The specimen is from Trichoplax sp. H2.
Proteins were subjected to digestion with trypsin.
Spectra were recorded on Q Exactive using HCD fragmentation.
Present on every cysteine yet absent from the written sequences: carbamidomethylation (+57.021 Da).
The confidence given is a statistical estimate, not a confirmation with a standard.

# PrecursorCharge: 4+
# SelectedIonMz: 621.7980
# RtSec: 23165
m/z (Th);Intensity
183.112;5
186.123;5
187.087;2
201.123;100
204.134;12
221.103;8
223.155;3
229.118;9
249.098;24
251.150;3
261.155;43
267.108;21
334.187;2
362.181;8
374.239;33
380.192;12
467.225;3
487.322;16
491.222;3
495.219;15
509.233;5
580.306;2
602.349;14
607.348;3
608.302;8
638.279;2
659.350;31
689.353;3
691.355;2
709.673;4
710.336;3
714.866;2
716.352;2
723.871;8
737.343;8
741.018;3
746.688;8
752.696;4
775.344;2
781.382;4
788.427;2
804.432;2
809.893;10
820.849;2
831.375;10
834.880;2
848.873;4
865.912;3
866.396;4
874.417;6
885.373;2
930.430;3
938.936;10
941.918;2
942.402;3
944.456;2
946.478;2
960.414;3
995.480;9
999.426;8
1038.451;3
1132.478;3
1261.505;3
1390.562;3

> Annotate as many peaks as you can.
y2-H2O 186.123; a2 201.123; y2 204.134; int(HI-CO) 223.155; b2 229.118; int(EH-H2O) 249.098; int(HI) 251.150; y3 261.155; int(EH) 267.108; int(IEH-H2O) 362.181; y4 374.239; int(IEH) 380.192; a4 467.225; y5 487.322; b4 495.219; int(EHIE) 509.233; a5 580.306; y6 602.349; b5 608.302; y11^2+ 659.350; y18^3+ 709.673; y12-H2O^2+ 714.866; int(PREFW) 716.352; y12^2+ 723.871; b6 737.343; b13^2+ 775.344; y13^2+ 781.382; y7 788.427; y14^2+ 809.893; int(PREFWD) 831.375; b14^2+ 848.873; y15^2+ 874.417; y16-NH3^2+ 930.430; y16^2+ 938.936; b15^2+ 941.918; y17^2+ 995.480; b16^2+ 999.426

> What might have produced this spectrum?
{"DIEHIEEGDEPREFWDILGGK": 0.99}

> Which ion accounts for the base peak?
For m/z 201.123, the assignment is a2: the first 2 residues (DI), charge 1+, minus CO.

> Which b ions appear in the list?
b2, b4, b5, b6, b13, b14, b15 and b16.